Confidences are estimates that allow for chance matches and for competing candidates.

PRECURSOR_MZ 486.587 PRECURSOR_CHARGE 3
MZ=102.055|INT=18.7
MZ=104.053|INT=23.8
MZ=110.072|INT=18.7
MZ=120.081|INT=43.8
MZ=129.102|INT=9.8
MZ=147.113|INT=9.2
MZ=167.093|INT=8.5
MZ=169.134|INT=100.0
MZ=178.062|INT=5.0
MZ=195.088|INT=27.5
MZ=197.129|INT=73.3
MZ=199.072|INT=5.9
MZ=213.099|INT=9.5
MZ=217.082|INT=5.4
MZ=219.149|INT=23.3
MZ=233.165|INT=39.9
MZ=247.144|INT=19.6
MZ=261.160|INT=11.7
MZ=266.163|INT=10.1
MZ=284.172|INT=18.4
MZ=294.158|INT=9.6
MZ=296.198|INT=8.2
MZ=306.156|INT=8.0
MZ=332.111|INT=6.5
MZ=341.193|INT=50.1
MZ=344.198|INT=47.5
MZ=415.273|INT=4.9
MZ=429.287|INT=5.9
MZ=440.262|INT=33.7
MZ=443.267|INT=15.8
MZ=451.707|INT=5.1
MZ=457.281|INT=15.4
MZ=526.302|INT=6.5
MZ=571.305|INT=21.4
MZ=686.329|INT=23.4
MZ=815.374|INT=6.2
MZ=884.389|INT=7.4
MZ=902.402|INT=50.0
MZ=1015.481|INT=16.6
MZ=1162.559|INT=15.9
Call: VPVFISEDMVGHK [confident, 99%]
Elemental formula: C66H104N16O19S
Share of listed intensity explained: 96%
Species: Bacillus subtilis
Measured neutral mass: 1456.739 Da
Order not fixed by the main ion series: V1-P2
Fragment annotation: 147.113 y1, 284.172 y2, 341.193 y3, 440.262 y4, 571.305 y5, 686.329 y6, 815.374 y7, 902.402 y8, 451.707 y8²⁺, 1015.481 y9, 1162.559 y10, 197.129 b2, 296.198 b3, 443.267 b4, 129.102 y1-H2O, 266.163 y2-H2O, 884.389 y8-H2O, 169.134 a2, 415.273 a4, 167.093 int GH-CO, 195.088 int GH, 199.072 int SE-H2O, 217.082 int SE, 219.149 int VF-CO, 233.165 int FI-CO, 247.144 int VF, 261.160 int FI, 294.158 int VGH, 332.111 int SED, 344.198 int PVF, 457.281 int PVFI, 102.055 imm. E, 104.053 imm. M, 110.072 imm. H, 120.081 imm. F

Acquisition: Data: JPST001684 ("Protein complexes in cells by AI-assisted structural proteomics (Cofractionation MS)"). The sample was sourced from Bacillus subtilis subsp. subtilis str. 168. Experimental condition: strain: 168. The digestion used trypsin. Measured on Q Exactive.